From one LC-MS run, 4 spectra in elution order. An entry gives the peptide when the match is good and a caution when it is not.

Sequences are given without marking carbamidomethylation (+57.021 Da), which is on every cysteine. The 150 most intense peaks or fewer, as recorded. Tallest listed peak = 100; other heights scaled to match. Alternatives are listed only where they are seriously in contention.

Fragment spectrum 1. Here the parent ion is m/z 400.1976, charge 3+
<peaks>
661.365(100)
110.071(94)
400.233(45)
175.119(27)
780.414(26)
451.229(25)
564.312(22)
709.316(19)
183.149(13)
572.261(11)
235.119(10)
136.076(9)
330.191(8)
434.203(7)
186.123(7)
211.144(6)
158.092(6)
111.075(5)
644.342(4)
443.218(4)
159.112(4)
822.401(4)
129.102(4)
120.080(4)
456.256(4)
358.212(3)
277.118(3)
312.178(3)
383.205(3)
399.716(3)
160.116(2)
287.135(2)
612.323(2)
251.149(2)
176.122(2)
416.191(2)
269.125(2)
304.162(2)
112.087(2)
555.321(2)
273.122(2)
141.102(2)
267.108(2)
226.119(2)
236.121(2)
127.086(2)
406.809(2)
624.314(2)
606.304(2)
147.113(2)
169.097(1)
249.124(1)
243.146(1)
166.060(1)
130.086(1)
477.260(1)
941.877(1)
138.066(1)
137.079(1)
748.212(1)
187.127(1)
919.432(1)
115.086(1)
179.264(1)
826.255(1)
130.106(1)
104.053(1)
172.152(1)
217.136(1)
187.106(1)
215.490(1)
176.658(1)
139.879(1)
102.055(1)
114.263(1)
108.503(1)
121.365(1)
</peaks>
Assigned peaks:
  175.119 y1 +R
  312.178 y2 +H
  443.218 y3 +M
  572.261 y4 +E
  709.316 y5 +H
  822.401 y6 +L
  158.092 y1-17
  186.123 a2
  102.055 imm E
  104.053 imm M
  110.071 imm H
  112.087 imm R-17
  136.076 imm Y
  111.075 imm H isotope
  137.079 imm Y isotope
  176.122 y1 isotope
  187.127 a2 isotope
Rank 1: NVYLHEMHR
Confidence in the match: 95%
Close rivals: none

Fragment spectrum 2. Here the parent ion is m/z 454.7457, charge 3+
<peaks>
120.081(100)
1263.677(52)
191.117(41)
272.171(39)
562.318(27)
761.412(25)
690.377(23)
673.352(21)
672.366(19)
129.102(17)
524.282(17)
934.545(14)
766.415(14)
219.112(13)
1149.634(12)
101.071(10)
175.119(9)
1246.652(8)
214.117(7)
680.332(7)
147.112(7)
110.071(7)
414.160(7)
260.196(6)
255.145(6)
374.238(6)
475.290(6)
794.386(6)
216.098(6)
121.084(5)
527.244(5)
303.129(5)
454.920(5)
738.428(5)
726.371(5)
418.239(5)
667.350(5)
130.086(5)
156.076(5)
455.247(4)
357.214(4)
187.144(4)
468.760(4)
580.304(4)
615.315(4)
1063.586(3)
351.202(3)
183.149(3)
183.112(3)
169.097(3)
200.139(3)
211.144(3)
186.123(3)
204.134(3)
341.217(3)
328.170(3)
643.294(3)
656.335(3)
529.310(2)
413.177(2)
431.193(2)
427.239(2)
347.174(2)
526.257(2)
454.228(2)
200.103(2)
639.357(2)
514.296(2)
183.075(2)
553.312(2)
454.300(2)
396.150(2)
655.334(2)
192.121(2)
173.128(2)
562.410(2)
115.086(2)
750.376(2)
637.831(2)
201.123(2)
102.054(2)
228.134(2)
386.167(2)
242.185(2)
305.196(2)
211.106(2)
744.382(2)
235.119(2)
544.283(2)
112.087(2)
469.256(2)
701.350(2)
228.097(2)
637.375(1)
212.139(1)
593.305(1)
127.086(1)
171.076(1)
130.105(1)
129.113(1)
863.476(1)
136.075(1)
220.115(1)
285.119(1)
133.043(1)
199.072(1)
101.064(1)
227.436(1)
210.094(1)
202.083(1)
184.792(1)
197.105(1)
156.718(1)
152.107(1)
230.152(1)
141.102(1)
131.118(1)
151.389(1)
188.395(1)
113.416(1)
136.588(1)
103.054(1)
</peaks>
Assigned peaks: no assignments
Rank 1: no peptide assigned

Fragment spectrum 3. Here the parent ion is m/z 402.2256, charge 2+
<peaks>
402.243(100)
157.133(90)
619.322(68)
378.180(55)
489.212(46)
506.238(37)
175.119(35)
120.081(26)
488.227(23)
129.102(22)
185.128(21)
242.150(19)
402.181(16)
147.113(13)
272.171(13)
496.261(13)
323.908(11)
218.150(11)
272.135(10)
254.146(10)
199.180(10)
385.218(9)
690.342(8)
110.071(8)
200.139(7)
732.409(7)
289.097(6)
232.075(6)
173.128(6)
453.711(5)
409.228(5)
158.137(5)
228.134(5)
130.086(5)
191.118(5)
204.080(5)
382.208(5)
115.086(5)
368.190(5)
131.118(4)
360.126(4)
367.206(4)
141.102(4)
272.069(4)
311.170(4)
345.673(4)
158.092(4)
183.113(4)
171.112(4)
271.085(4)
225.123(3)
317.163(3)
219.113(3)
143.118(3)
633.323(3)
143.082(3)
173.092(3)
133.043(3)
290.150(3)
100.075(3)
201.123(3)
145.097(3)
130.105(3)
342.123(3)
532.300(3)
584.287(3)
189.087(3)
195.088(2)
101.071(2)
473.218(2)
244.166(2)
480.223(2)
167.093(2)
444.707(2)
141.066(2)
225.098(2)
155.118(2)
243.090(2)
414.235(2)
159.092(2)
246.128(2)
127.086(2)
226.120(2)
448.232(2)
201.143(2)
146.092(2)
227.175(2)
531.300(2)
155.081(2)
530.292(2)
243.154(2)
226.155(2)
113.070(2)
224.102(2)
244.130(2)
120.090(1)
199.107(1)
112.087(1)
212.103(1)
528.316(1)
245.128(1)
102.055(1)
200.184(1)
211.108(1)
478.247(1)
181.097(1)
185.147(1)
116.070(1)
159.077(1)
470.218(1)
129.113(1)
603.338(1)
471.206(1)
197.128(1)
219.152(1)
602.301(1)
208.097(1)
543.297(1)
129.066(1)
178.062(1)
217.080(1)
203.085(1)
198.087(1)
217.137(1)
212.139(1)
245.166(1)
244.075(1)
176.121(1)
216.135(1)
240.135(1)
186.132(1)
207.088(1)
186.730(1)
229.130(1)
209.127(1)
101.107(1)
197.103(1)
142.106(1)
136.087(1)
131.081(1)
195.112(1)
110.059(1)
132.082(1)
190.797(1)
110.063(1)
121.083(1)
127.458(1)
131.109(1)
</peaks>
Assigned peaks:
  147.113 y1 +K
  218.150 y2 +A
  378.180 y3 +C
  506.238 y4 +Q
  619.322 y5 +I
  732.409 y6 +L
  185.128 b2 +AL
  129.102 y1-18
  130.086 y1-17
  200.139 y2-18
  201.123 y2-17
  488.227 y4-18
  489.212 y4-17
  602.301 y5-17
  157.133 a2
  199.180 internal LI-28
  204.080 internal CA-28
  227.175 internal LI
  232.075 internal CA
  242.150 internal IQ
  289.097 internal QC
  402.181 internal IQC
  473.218 internal IQCA
  101.071 imm Q
  101.107 imm K
  133.043 imm C(cam)
  130.105 y1-18 isotope
  131.109 y1-18 2nd isotope
  158.137 a2 isotope
  186.132 b2 isotope
  200.184 internal LI-28 isotope
  201.143 y2-18 isotope
  219.152 y2 isotope
  243.154 internal IQ isotope
Rank 1: ALIQCAK
Confidence in the match: 95%
Close rivals: none

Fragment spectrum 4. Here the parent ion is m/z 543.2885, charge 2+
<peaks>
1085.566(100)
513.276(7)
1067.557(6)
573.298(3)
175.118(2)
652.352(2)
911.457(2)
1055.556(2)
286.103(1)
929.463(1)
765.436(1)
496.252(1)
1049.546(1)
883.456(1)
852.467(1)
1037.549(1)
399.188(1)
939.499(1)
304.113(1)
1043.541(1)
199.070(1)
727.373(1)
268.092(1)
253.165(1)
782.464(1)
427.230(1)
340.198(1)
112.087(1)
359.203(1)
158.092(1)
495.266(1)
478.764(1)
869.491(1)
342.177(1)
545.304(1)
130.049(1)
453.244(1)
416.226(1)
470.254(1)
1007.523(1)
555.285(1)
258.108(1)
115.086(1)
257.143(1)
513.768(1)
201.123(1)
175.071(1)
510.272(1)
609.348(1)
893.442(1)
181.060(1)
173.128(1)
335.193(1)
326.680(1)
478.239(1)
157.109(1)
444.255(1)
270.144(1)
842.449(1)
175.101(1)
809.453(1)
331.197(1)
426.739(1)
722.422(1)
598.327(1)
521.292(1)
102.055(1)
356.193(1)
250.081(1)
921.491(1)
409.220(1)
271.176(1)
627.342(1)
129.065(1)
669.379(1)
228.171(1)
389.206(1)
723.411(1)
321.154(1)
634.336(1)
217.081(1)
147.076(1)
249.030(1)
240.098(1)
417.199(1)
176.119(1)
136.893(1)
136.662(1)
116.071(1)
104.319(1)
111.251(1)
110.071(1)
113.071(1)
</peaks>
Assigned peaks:
  175.118 y1 +R
  359.203 y3 +PS
  416.226 y4 +G
  513.276 y5 +P
  257.143 y5^2
  669.379 y6 +R
  335.193 y6^2
  782.464 y7 +L
  869.491 y8 +S
  478.764 y9^2 +S
  130.049 b1 +(+42.01)-S
  217.081 b2 +S
  304.113 b3 +S
  417.199 b4 +L
  573.298 b5 +R
  727.373 b7 +PG
  911.457 b9 +PS
  157.109 y1-18
  158.092 y1-17
  342.177 y3-17
  495.266 y5-18
  496.252 y5-17
  765.436 y7-17
  852.467 y8-17
  426.739 y8-17^2
  939.499 y9-17
  470.254 y9-17^2
  199.070 b2-18
  286.103 b3-18
  399.188 b4-18
  555.285 b5-18
  652.352 b6-18
  326.680 b6-18^2
  893.442 b9-18
  102.055 a1
  389.206 a4
  545.304 a5
  1085.566 precursor
  112.087 imm R-17
Rank 1: (+42.01)-SSSLRPGPSR
Confidence in the match: 60%
Close rivals: none

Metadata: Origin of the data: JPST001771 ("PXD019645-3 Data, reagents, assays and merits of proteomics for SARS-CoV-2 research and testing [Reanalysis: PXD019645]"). Sample details: material: cells. Cleaved with trypsin. Instrument for these spectra: Orbitrap Fusion Lumos.